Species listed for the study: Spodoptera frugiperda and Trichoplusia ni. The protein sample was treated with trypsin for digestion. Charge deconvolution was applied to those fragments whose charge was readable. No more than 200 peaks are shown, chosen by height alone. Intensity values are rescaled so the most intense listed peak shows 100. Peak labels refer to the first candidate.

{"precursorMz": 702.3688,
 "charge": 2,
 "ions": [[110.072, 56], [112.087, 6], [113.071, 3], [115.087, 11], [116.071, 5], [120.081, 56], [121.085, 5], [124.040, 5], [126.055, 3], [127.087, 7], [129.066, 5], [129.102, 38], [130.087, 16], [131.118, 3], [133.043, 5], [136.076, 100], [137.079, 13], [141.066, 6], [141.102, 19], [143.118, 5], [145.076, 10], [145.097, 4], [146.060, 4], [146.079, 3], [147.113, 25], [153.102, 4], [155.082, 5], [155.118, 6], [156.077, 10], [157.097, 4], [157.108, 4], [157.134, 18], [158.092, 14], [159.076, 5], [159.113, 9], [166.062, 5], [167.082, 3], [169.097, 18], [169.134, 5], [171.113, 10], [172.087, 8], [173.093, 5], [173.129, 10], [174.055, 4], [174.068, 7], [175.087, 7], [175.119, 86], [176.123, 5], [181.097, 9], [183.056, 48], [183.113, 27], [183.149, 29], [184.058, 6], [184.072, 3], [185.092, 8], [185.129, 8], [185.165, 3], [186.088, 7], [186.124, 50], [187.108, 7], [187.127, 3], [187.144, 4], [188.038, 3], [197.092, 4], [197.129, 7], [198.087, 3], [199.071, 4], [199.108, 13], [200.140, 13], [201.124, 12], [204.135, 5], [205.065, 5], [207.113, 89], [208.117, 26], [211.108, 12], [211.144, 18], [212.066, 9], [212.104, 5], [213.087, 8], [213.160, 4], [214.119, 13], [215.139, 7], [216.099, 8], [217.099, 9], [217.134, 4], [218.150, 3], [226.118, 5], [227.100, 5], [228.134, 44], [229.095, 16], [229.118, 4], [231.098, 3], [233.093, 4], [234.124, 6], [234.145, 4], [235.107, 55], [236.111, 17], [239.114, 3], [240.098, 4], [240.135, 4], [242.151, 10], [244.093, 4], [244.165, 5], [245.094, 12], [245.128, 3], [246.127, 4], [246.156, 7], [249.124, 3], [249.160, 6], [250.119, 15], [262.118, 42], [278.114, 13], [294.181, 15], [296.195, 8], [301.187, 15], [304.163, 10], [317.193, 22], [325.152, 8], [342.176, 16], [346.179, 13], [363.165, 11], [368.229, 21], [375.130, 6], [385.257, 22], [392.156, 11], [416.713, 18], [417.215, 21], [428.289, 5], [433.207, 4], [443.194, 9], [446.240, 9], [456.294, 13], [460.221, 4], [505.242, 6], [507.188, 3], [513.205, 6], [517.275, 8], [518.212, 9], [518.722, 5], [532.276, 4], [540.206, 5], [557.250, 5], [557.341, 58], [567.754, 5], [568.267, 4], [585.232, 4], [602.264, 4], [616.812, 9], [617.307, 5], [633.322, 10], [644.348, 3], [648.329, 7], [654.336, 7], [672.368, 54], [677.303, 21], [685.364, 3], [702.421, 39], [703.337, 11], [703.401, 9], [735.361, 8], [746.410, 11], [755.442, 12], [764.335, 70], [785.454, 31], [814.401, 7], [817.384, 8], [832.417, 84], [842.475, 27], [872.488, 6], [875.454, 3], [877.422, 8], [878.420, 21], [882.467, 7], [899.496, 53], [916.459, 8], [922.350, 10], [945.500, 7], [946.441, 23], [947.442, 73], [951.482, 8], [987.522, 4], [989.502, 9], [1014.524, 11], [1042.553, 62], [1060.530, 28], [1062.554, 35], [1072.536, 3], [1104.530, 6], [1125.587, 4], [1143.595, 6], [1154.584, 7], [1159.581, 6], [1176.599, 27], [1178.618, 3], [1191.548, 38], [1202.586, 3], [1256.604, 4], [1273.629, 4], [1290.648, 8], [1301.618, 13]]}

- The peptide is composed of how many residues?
  A total of 12 residues.

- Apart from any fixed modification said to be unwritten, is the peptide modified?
  No, there is none to report.

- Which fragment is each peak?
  [(175.119, "y1 +R"), (385.257, "y3 +PI"), (456.294, "y4 +A"), (557.341, "y5 +T"), (672.368, "y6 +D"), (785.454, "y7 +I"), (899.496, "y8 +N"), (1062.554, "y9 +Y"), (1176.599, "y10 +N"), (1290.648, "y11 +N"), (228.134, "b2 +IN"), (342.176, "b3 +N"), (505.242, "b4 +Y"), (157.108, "y1-H2O"), (158.092, "y1-NH3"), (368.229, "y3-NH3"), (882.467, "y8-NH3"), (1159.581, "y10-NH3"), (1273.629, "y11-NH3"), (211.108, "b2-NH3"), (325.152, "b3-NH3"), (602.264, "b5-NH3"), (200.140, "a2"), (392.156, "int NNY"), (112.087, "immonium R-NH3"), (136.076, "immonium Y"), (137.079, "immonium Y M+1"), (176.123, "y1 M+1")]

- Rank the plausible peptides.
  INNYNIDTAPIR - 0.99

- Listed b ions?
  b2, b3 and b4.

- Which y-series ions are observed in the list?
  y1, y3, y4, y5, y6, y7, y8, y9, y10 and y11.